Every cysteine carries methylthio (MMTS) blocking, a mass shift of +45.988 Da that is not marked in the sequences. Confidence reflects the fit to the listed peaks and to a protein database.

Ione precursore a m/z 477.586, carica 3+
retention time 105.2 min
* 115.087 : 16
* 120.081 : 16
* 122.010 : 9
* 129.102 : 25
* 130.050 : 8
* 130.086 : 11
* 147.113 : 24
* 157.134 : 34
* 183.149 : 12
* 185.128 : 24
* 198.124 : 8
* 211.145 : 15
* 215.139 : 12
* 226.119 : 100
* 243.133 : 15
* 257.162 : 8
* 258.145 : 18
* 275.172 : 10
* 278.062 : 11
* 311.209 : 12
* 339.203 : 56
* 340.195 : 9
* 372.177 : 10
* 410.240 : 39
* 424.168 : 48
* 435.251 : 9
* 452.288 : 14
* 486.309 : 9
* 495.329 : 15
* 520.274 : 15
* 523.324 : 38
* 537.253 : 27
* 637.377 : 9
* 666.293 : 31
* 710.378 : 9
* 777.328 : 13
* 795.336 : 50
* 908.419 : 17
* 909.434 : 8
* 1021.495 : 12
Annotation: 226.119 [int(PQ)], 339.203 [int(PQI)], 795.336 [y6+], 424.168 [y3+], 410.240 [b4+], 523.324 [b5+], 157.134 [a2+], 666.293 [y5+], 537.253 [y4+], 129.102 [y1-H2O+], 185.128 [b2+], 147.113 [y1+], 258.145 [y2-NH3+], 908.419 [y7+], 243.133 [int(LE)], 495.329 [a5+], 452.288 [int(PQIL)], 777.328 [y6-H2O+], 1021.495 [y8+], 215.139 [int(LE-CO)], 130.086 [y1-NH3+], 278.062 [int(CQ)], 372.177 [int(LEE)], 275.172 [y2+], 198.124 [int(PQ-CO)], 257.162 [y2-H2O+]
Likeliest peptide: LAPQILEEICQK, probability 0.99
Calculated monoisotopic mass: 1429.7309 Da
Intensity explained: 81%
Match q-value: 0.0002

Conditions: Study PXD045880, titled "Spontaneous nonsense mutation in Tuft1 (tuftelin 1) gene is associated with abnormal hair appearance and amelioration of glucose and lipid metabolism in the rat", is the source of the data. The specimen is from Rattus norvegicus. The peptides come from proteins digested with trypsin. For these measurements the instrument was Orbitrap Exploris 480 and fragmentation was done by HCD.